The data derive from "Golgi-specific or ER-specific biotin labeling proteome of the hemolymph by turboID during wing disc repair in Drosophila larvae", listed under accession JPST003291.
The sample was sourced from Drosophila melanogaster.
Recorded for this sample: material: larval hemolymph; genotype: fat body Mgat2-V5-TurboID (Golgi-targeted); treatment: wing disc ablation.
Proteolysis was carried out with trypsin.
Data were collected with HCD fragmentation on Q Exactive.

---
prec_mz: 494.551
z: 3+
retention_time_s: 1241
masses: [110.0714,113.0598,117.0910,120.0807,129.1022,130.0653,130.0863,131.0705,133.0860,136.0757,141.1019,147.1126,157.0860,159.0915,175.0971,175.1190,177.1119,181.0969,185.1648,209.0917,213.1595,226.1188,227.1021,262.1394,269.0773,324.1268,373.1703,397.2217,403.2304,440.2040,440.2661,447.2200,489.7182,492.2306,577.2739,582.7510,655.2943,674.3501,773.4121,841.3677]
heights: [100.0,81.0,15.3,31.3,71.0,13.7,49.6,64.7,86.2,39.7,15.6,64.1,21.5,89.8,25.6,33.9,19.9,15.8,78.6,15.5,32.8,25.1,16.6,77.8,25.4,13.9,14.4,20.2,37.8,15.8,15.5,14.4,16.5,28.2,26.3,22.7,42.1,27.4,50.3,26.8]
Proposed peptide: M(+15.99)GLGEHWYTEDK
Reliability: almost certain
Elemental formula: C65H92N16O22S
Theoretical neutral mass: 1480.6293 Da
Backbone bonds with an ion: 7 of 11
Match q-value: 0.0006
Termini: one end was not made by the enzyme
Order taken from the database: M1-L3, G4-E5, T9-E10
Peaks accounted for: y1+ 147.1126, y2+ 262.1394, y4+ 492.2306, y5+ 655.2943, y6+ 841.3677, y7++ 489.7182, y9++ 582.7510, y1-H2O+ 129.1022, y1-NH3+ 130.0863, y3-H2O+ 373.1703, b6-CH4SO+ 577.2739, imm(H) 110.0714, imm(Y) 136.0757, imm(W) 159.0915